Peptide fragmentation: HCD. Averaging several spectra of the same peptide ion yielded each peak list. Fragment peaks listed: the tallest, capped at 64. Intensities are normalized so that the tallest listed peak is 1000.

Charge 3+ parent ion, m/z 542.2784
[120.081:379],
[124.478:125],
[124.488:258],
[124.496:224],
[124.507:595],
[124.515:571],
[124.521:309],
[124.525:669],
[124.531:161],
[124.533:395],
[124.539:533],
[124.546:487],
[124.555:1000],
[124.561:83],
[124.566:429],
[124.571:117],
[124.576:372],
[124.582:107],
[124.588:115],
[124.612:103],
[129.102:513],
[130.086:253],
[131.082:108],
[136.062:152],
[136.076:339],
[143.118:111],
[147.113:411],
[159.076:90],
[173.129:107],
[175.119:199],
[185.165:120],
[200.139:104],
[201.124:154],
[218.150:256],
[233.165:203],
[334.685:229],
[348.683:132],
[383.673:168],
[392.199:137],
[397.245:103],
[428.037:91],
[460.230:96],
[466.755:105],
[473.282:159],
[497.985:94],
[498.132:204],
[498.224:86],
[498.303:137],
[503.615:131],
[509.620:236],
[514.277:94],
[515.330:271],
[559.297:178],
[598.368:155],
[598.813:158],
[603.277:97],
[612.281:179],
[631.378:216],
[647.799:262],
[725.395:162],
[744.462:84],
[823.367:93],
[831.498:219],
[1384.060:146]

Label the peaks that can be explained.
147.113	y1 +K
218.150	y2 +A
631.378	y6
744.462	y7 +L
831.498	y8 +S
612.281	b10²⁺
647.799	b11²⁺ +A
129.102	y1-H2O
130.086	y1-NH3
200.139	y2-H2O
201.124	y2-NH3
460.230	b4-H3PO4
559.297	b5-H3PO4
348.683	b6-H3PO4²⁺
392.199	b7-H3PO4²⁺
603.277	b10-H2O²⁺
598.813	b11-H3PO4²⁺
509.620	parent-H3PO4³⁺
136.076	Y immonium

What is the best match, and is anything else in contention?
YGRT(ph)VHSLTQALAK [near certain, 99%]

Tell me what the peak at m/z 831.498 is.
The ion y8 accounts for m/z 831.498: the last 8 residues (SLTQALAK), charge 1+.